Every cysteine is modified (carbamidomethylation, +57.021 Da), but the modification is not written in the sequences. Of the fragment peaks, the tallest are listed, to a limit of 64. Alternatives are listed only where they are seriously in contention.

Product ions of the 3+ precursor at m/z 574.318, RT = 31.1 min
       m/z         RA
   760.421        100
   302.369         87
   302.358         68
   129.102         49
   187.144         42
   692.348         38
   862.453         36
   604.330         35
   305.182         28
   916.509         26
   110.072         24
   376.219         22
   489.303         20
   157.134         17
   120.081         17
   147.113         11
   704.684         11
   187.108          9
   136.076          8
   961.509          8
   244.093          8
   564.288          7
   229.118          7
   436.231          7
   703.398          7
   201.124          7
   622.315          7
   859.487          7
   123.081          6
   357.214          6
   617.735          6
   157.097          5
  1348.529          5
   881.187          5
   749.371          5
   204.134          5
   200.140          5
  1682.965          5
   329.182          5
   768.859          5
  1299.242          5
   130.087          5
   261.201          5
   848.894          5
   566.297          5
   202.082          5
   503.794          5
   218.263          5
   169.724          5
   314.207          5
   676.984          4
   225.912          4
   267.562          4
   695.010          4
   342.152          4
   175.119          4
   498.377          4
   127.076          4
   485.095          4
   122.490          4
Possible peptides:
  ANLHQGAIGVGVDLATGK (0.99)
Modifications: none
Formula: C74H125N23O24
Theoretical neutral mass: 1719.9268 Da
Share of listed intensity explained: 52%
Bond coverage: 13 of 17
Residues whose order the peaks leave open: A1-H4, G6-A7
Fragment assignments:
110.072 → imm H
129.102 → y1-H2O
130.087 → y1-NH3
147.113 → y1
157.097 → internal GV
187.108 → y2-NH3
201.124 → internal DL-CO
204.134 → y2
229.118 → internal DL
305.182 → y3
376.219 → y4
436.231 → b4
489.303 → y5
564.288 → b5
604.330 → y6
692.348 → b7
703.398 → y7
760.421 → y8
859.487 → y9
862.453 → b9
916.509 → y10

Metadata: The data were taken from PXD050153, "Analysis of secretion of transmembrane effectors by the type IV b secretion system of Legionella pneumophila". Sample origin: Legionella pneumophila. Digestion: trypsin. The fragmentation method was HCD, and the measurements were made on Q Exactive.